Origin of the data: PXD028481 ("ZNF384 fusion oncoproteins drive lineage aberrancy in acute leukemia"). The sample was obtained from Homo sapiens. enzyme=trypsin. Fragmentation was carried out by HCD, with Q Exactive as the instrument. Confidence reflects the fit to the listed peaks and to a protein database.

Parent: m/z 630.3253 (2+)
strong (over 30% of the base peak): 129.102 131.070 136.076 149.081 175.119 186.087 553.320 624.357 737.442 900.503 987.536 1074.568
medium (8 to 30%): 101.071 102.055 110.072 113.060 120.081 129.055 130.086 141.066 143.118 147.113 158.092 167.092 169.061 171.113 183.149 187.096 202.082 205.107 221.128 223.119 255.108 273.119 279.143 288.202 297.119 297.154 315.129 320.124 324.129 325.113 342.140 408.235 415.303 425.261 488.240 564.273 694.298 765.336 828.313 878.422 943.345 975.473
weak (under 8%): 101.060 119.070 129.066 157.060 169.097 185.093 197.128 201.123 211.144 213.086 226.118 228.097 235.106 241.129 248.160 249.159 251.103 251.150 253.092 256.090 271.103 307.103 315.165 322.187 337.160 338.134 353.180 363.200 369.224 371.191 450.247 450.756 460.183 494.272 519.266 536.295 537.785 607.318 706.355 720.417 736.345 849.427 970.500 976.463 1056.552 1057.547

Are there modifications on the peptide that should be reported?
No reportable modification.

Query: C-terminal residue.
R, that is, arginine.

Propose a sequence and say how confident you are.
1. ANSSYLAQHIR (almost certain, 99%)

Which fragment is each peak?
624.357	y5
737.442	y6
900.503	y7
186.087	b2
136.076	Imm-Y
175.119	y1
987.536	y8
1074.568	y9
553.320	y4
425.261	y3
169.061	b2-17
110.072	Imm-H
288.202	y2
255.108	b3-18
101.071	Imm-Q
273.119	b3
342.140	b4-18
320.124	int(SSY-18)
158.092	a2
202.082	int(NS)
408.235	y3-17
450.756	y7(2+)
1057.547	y9-17
537.785	y9(2+)
720.417	y6-17
494.272	y8(2+)
338.134	int(SSY)
970.500	y8-17
536.295	y4-17
256.090	b3-17
337.160	int(AQH)
251.103	int(SY)
369.224	y6(2+)
1056.552	y9-18
450.247	int(LAQH)
251.150	int(HI)

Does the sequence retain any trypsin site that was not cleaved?
No missed sites.